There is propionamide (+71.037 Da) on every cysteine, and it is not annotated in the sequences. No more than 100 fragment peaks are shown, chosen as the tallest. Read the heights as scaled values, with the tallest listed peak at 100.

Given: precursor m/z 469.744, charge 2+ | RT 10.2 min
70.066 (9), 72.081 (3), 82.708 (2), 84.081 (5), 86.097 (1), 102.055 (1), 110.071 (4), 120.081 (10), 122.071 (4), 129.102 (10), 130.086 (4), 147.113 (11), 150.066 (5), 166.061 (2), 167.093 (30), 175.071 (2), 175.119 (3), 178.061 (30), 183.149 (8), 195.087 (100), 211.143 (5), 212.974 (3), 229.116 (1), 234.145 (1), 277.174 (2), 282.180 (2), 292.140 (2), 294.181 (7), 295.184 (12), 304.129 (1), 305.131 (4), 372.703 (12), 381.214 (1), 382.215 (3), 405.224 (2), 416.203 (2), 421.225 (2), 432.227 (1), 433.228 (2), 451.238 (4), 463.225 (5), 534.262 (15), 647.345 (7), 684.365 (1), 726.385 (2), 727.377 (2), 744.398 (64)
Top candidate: GHPLAGSGSR 99%
Modified residues: none | Chemical formula: C38H63N15O13 | Calculated monoisotopic mass: 937.4730 Da | Share of listed intensity explained: 67% | Bonds covered: 5 of 9 | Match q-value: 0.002 | Protein match: 3-ketoacyl-CoA thiolase, mitochondrial (ACAA2, Q3T0R7) | Protein positions: 351-360 | Taxon: Bos taurus | Neutral mass: 937.473 Da | Specificity: one end was not made by the enzyme | Residues the ladder does not order: G1-H2, G6-S9
Ion assignments: y1 175.119, y5 463.225, y6 534.262, y7 647.345, y8 744.398, y8²⁺ 372.703, b2 195.087, b3 292.140, b4 405.224, y8-H2O 726.385, y8-NH3 727.377, y9-H2O²⁺ 432.227, a2 167.093, int(PL-CO) 183.149, int(PL) 211.143, int(PLA) 282.180, immonium P 70.066, immonium L/I 86.097, immonium H 110.071

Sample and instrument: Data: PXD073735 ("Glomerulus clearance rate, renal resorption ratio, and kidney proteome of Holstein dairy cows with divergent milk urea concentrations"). Origin (species): Bos taurus. Conditions of this sample: strain: German Holstein; material: kidney cortex and medulla; medium: total mixed ration, 15% crude protein. The enzyme used for digestion was trypsin. The instrument used was Q Exactive HF.